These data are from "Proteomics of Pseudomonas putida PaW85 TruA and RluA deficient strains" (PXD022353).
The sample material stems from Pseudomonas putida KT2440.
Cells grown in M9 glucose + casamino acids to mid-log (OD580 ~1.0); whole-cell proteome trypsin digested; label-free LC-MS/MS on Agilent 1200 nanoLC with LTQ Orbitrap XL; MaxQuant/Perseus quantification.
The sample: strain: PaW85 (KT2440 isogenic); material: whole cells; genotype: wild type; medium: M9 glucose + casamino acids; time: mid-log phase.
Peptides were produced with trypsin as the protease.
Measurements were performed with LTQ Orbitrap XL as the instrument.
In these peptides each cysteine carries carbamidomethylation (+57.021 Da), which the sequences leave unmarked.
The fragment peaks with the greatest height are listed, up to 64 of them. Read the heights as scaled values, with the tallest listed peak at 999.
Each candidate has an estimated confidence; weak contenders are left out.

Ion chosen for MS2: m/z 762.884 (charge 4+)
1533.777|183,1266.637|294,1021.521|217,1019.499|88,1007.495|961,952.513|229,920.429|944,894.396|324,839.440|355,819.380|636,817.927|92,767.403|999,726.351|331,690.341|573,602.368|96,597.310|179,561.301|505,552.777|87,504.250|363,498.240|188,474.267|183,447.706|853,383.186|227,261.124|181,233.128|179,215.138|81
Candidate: QRLHDDELPYFTPGDQALLLEVGEHR - 0.90
Chemical formula: C135H206N38O43; Calculated mass: 3047.5101 Da; Backbone bonds with an ion: 11 of 25; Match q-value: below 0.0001; From protein: Carbon-nitrogen hydrolase family protein (PP_3019, Q88II0); Residues: 109-134; Taxon: Pseudomonas putida; Precursor neutral mass: 3047.507 Da
Peak identities: 233.128 -> int(PY-CO), 261.124 -> int(PY), 383.186 -> b6(2+), 447.706 -> b7(2+), 498.240 -> y4, 504.250 -> b8(2+), 552.777 -> b9(2+), 597.310 -> y5, 726.351 -> y6, 767.403 -> y14(2+), 817.927 -> y15(2+), 839.440 -> y7, 894.396 -> b7, 952.513 -> y8, 1007.495 -> b8, 1021.521 -> y18(2+), 1533.777 -> y14
Probably mixed in: GTLELNVHSSVEVTEESGELR [z=3] - 474.267 -> y4, 561.301 -> y5, 690.341 -> y6, 819.380 -> y7, 920.429 -> y8, 1019.499 -> y9, 1266.637 -> b12